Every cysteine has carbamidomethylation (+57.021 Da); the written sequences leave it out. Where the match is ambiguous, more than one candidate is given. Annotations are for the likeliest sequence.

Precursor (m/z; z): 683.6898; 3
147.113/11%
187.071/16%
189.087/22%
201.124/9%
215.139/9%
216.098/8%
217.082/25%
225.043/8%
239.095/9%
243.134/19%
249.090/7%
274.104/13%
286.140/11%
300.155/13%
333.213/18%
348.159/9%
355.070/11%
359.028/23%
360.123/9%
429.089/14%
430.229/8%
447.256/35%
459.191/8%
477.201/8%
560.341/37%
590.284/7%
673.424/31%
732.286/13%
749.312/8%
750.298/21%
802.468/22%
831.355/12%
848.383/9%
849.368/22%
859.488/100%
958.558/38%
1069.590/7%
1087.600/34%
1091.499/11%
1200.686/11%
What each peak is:
147.113 → y1
333.213 → y3
447.256 → y4
560.341 → y5
673.424 → y6
802.468 → y7
859.488 → y8
958.558 → y9
1087.600 → y10
1200.686 → y11
217.082 → b2
274.104 → b3
750.298 → b7
849.368 → b8
1091.499 → b10
430.229 → y4-17
1069.590 → y10-18
732.286 → b7-18
831.355 → b8-18
189.087 → a2
187.071 → Q[Deamidated]G internal
215.139 → LE-28 internal
243.134 → LE internal
249.090 → TM[Oxidation] internal
286.140 → Q[Deamidated]GV internal
300.155 → GEL internal
348.159 → TM[Oxidation]V internal
477.201 → VETM[Oxidation] internal
Call: SQ[Deamidated]GVETM[Oxidation]VLEVGELLNSVK
How sure: 95%
Taxon: Acetivibrio thermocellus | Precursor neutral mass: 2048.048 Da

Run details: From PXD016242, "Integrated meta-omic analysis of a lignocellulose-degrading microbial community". Conditions of this sample: organism: SEM1b microbial consortium (Ruminiclostridium thermocellum, Coprothermobacter proteolyticus, Methanothermobacter thermautotrophicus and others); material: cells from culture; medium: spruce cellulose medium; time: 13 h. Digest: trypsin. Fragmentation: HCD; instrument: Q Exactive.